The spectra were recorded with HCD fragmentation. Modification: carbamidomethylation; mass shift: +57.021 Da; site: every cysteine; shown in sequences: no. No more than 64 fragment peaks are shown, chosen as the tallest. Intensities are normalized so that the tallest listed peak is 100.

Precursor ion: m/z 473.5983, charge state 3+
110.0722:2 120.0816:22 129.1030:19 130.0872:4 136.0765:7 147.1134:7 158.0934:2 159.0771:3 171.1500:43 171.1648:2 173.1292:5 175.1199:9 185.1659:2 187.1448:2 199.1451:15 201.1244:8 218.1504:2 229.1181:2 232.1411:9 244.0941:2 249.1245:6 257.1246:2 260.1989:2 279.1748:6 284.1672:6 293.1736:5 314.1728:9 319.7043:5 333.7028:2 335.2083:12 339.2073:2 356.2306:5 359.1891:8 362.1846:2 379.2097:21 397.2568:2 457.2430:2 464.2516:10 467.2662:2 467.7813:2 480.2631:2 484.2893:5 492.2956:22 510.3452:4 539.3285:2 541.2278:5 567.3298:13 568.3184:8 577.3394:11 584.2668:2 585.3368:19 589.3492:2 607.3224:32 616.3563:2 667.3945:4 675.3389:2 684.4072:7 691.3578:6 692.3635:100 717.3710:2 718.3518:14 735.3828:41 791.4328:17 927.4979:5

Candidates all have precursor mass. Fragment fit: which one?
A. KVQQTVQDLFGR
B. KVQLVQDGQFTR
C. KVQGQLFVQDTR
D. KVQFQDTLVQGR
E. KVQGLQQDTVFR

A, that is, KVQQTVQDLFGR.

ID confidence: almost certain, 99%
Assignments:
735.3828,y6
607.3224,y5
120.0816,immonium F
492.2956,y4
379.2097,y3
585.3368,b5
718.3518,y6-NH3
567.3298,b5-H2O
464.2516,b8^2+
175.1199,y1
232.1411,y2
359.1891,y6-H2O^2+
201.1244,internal-TV
568.3184,b5-NH3
684.4072,b6
284.1672,b5-H2O^2+
173.1292,internal-TV-CO
293.1736,b5^2+
484.2893,b4
927.4979,b8
356.2306,b3
457.2430,internal-VQQT
717.3710,y6-H2O
229.1181,internal-DL
257.1246,internal-QQ
158.0934,y1-NH3
467.2662,b4-NH3
244.0941,internal-QD
362.1846,y3-NH3
333.7028,b6-H2O^2+
339.2073,b3-NH3